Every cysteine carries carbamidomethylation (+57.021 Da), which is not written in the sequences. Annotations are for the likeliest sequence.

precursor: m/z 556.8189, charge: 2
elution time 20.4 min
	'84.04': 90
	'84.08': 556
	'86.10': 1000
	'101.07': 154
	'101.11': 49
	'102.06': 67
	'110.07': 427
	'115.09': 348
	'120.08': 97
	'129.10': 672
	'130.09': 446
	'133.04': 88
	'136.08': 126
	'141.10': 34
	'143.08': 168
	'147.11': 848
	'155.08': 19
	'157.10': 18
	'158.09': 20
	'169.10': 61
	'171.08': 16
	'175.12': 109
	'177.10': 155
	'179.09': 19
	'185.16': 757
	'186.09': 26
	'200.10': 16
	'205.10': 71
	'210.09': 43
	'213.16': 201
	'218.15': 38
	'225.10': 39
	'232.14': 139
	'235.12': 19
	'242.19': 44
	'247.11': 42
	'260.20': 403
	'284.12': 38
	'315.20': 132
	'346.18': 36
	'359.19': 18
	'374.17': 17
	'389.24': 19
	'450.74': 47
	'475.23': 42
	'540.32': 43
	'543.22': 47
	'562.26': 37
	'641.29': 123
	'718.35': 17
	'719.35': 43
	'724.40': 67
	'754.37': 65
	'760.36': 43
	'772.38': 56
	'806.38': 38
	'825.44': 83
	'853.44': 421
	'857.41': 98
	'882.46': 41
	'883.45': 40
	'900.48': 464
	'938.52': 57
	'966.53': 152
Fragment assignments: y1 147.11, y2 260.20, y3 389.24, y7 900.48, y7^2 450.74, b2 213.16, b6 724.40, b7 853.44, b8 966.53, y1-H2O 129.10, y1-NH3 130.09, y2-H2O 242.19, y7-H2O 882.46, y7-NH3 883.45, a2 185.16, a7 825.44, a8 938.52, internal PREEE 641.29, internal PREEEL 754.37, imm(E-H2O) 84.04, imm(K-NH3) 84.08, imm(L/I) 86.10, imm(K) 101.11, imm(E) 102.06
Call: VLPREEELK (98%)
Chemical formula: C49H85N13O16
Mass error: -0.4 ppm
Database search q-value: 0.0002
Source protein: Chaperedoxin (cnoX, P77395)
Order not fixed by the main ion series: V1-L2, P3-E6

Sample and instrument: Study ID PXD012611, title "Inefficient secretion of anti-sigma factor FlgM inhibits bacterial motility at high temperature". Sample source (organism): Escherichia coli. Recorded for this sample: run type: fraction series; material: cells; pool: peptides of all growth temperatures (37°C and 42°C); extract: high pH reversed-phase peptide fraction. The protease here was trypsin. What were the spectra measured on? Q Exactive.